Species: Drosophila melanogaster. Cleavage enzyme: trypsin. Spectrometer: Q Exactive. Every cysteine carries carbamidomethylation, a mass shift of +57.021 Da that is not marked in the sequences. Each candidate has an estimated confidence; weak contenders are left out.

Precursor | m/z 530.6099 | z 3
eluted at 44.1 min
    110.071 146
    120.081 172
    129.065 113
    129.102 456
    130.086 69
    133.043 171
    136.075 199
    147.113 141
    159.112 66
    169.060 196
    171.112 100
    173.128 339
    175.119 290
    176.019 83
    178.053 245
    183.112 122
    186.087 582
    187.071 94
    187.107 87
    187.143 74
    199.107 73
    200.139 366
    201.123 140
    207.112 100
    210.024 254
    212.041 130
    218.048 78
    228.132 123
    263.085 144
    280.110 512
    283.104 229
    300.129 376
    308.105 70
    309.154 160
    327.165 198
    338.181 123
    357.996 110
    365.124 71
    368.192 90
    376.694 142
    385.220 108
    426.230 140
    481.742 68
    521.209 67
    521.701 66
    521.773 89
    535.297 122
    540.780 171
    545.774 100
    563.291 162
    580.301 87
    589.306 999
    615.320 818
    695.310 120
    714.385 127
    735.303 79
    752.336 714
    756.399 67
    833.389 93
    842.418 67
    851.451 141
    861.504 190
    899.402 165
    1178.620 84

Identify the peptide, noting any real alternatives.
GQNIPTQVHPQGSAR - secure

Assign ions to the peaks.
589.31 -> y11++ | 615.32 -> y6 | 186.09 -> b2 | 300.13 -> b3 | 175.12 -> y1 | 283.10 -> b3-NH3 | 327.17 -> internal-PTQ | 169.06 -> b2-NH3 | 540.78 -> y10++ | 563.29 -> internal-PTQVH | 309.15 -> internal-PTQ-H2O | 110.07 -> Imm-H | 376.69 -> y7++ | 851.45 -> y8 | 426.23 -> y8++ | 580.30 -> y11-H2O++ | 481.74 -> y9-NH3++

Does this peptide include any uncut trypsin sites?
There are none.

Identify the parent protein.
Jitterbug, isoform N (jbug, A0A0B4KFF9), residues 1519 to 1533 (not unique: other genes encoding it, 1).